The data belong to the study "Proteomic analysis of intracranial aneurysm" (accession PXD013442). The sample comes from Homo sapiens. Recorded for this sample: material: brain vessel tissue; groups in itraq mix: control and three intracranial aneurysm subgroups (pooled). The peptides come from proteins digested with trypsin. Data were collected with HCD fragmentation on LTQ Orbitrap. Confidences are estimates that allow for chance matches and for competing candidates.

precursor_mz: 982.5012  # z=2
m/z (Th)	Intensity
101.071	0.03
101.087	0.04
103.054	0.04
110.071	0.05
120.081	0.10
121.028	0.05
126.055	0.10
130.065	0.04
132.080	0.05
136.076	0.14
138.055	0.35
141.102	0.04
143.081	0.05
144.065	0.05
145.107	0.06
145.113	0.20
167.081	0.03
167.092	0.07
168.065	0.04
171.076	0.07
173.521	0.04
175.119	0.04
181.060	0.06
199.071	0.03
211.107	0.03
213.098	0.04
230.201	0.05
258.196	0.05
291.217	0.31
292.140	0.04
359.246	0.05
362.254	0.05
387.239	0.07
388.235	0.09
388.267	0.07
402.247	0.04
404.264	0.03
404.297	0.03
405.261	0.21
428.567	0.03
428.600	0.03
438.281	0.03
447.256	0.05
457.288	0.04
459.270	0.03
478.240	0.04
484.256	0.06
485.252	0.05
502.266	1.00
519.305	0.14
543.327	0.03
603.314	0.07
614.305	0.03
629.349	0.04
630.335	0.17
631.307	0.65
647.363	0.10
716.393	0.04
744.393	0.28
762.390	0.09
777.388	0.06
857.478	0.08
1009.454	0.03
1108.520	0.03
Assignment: (+144.10)-LEDEILVMDDQNNK(+144.10) - 99%
Formula: C77[13C]6H138N20[15N]2O30S | Bond coverage: 11 of 13 | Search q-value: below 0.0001 | Protein's organism: Homo sapiens | Order not fixed by the main ion series: V7-D9
What each peak is: y1 = 291.217 | y2 = 405.261 | y3 = 519.305 | y4 = 647.363 | y5 = 762.390 | b1 = 258.196 | b2 = 387.239 | b3 = 502.266 | b4 = 631.307 | b5 = 744.393 | b6 = 857.478 | y2-NH3 = 388.235 | y4-H2O = 629.349 | y4-NH3 = 630.335 | b3-H2O = 484.256 | a1 = 230.201 | a2 = 359.246 | a4 = 603.314 | internal ILVM = 457.288 | imm Q = 101.071